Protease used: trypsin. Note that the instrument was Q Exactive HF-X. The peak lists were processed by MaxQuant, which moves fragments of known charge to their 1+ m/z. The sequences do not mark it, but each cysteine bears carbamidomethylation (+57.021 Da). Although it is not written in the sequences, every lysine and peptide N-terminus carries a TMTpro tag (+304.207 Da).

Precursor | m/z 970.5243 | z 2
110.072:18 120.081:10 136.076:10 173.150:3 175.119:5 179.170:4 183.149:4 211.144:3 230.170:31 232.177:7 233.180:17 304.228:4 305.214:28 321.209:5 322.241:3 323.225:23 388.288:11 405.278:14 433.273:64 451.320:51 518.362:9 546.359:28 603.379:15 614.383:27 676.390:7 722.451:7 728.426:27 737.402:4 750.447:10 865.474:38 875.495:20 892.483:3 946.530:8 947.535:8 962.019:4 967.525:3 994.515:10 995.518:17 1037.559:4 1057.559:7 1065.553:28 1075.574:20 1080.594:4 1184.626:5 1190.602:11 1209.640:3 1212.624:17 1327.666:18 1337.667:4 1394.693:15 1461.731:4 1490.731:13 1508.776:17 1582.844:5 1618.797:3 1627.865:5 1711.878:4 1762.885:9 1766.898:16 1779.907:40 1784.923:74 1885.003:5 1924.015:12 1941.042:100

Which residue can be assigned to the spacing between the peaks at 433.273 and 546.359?
Measured gap 113.086 versus residue mass 113.084: a match to leucine or isoleucine (L/I).

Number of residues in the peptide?
A total of 11 residues.

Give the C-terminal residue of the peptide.
K, lysine.

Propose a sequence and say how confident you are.
#1 QLGFDEAFNYK (0.99)

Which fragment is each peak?
451.320 [y1] | 614.383 [y2] | 728.426 [y3] | 875.495 [y4] | 946.530 [y5] | 1075.574 [y6] | 1190.602 [y7] | 1337.667 [y8] | 1394.693 [y9] | 433.273 [b1] | 546.359 [b2] | 603.379 [b3] | 750.447 [b4] | 865.474 [b5] | 994.515 [b6] | 1065.553 [b7] | 1212.624 [b8] | 1057.559 [y6-H2O] | 405.278 [a1] | 518.362 [a2] | 722.451 [a4] | 1037.559 [a7] | 1184.626 [a8] | 962.019 [parent-NH3++] | 120.081 [imm. F] | 136.076 [imm. Y] | 305.214 [tag ion] | 947.535 [y5 13C]

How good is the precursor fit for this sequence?
m/z (calc) = 970.5241; error = +0.2 ppm.